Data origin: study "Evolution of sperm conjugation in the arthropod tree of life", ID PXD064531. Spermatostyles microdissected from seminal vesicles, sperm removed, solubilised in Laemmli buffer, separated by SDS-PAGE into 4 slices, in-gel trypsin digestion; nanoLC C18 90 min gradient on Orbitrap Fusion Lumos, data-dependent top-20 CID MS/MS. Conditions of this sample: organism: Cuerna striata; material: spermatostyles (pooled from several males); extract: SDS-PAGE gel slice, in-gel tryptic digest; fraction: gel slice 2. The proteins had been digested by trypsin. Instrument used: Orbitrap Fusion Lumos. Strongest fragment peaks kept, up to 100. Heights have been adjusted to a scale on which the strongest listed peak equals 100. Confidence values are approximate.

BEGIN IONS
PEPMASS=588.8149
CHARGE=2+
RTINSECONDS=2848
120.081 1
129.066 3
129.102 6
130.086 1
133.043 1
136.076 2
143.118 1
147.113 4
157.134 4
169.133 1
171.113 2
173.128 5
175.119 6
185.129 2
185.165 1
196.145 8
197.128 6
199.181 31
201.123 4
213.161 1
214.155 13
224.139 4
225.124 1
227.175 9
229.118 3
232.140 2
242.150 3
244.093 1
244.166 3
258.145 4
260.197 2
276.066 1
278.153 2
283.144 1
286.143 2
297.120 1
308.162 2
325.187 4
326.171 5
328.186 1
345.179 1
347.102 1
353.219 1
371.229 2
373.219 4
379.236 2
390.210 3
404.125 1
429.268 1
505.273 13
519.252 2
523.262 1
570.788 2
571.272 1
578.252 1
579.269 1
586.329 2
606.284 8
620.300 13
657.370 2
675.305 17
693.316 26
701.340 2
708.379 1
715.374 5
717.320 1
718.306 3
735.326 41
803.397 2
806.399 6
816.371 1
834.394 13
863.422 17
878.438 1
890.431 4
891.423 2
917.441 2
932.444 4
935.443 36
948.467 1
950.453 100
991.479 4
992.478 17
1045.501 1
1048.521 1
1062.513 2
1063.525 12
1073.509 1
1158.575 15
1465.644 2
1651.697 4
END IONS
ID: LISGLSSESQR
P(correct): 0.99
Modified residues: none
Formula: C48H85N15O19
Intensity explained: 44%
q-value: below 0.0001
Order not fixed by the main ion series: S9-Q10
Matched peaks: 175.119 (y1), 390.210 (y3), 519.252 (y4), 606.284 (y5), 693.316 (y6), 806.399 (y7), 863.422 (y8), 950.453 (y9), 227.175 (b2), 371.229 (b4), 675.305 (y6-H2O), 932.444 (y9-H2O), 523.262 (y10-H2O^2), 353.219 (b4-H2O), 199.181 (a2), 173.128 (internal-IS-CO), 201.123 (internal-IS), 258.145 (internal-ISG), 345.179 (internal-SGLS)
Looks chimeric with: IGEC(+57.02)DQATSKPWC(+57.02)GR, 3+, precursor 588.93. Ions: 171.113 (b2), 232.140 (y2), 578.252 (y4), 803.397 (y6), 890.431 (y7), 991.479 (y8), 1062.513 (y9), 1651.697 (y14)